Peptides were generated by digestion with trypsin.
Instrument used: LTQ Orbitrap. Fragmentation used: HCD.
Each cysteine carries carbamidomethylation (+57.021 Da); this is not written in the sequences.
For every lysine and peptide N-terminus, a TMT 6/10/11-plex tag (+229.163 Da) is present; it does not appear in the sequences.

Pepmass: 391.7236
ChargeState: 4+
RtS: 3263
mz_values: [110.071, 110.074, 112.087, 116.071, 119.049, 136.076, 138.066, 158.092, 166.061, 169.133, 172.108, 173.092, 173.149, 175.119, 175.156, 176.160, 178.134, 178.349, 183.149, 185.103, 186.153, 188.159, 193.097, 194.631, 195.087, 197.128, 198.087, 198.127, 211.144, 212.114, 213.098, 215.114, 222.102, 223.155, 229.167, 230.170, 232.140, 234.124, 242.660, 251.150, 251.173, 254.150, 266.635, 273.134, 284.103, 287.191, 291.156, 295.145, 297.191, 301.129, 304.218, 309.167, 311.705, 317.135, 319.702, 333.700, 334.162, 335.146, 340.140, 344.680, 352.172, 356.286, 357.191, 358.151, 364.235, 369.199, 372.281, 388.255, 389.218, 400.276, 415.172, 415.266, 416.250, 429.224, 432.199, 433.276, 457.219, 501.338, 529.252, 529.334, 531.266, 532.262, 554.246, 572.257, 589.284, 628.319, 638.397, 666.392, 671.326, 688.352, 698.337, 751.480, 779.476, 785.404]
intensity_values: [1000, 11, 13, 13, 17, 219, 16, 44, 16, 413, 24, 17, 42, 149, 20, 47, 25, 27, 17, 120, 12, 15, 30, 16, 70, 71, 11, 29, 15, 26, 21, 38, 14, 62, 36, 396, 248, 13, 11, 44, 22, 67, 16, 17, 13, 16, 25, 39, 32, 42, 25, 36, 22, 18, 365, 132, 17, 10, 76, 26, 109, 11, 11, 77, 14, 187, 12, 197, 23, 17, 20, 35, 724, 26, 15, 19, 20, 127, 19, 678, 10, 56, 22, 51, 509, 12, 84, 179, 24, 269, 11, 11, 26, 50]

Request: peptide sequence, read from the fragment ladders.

In neutral form, the 4+ precursor at m/z 391.7236 has a mass of 1562.865 Da.

y series, C-terminal residue first, counted from water plus a proton (19.018):
y1 175.119: +156.101 = R
y2 232.140: +57.021 = G
y3 369.199: +137.059 = H
y4 532.262: +163.063 = Y
y5 589.284: +57.022 = G
y6 688.352: +99.068 = V
y7 785.404: +97.052 = P
From the last y ion to the whole peptide (MH+): 778.47 = an unread stretch

Stepping through the b ions from the N-terminus, beginning from a proton (1.007):
b1 416.250: +415.243 = W with the terminal +229.16
b2 529.334: +113.084 = L/I
b3 666.392: +137.058 = H
b4 779.476: +113.084 = L/I

We match the spectrum to WLHLPVGYHGR, calculated mass 1562.867 Da. Note that the steps do not separate L from I.

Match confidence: near certain, 99%
Ions assigned:
immonium H: 110.07
immonium R-NH3: 112.09
immonium Y: 136.08
y1-NH3: 158.09
int. PV-CO: 169.13
y1: 175.12
int. LP-CO: 183.15
y3 2+: 185.10
int. HG: 195.09
int. PV: 197.13
int. LP: 211.14
y2-NH3: 215.11
int. LH-CO: 223.16
intact tag: 230.17
y2: 232.14
int. LH: 251.15
int. PVG: 254.15
y4 2+: 266.64
int. YH-CO: 273.13
y5 2+: 295.15
int. YH: 301.13
b3 2+: 333.70
y6 2+: 344.68
y3-NH3: 352.17
int. GYH: 358.15
int. LHL: 364.24
y3: 369.20
a1: 388.26
int. GYHG: 415.17
b1: 416.25
int. VGYH: 457.22
a2: 501.34
b2: 529.33
y4: 532.26
y5-NH3: 572.26
y5: 589.28
a3: 638.40
b3: 666.39
y6-NH3: 671.33
y6: 688.35
a4: 751.48
b4: 779.48
y7: 785.40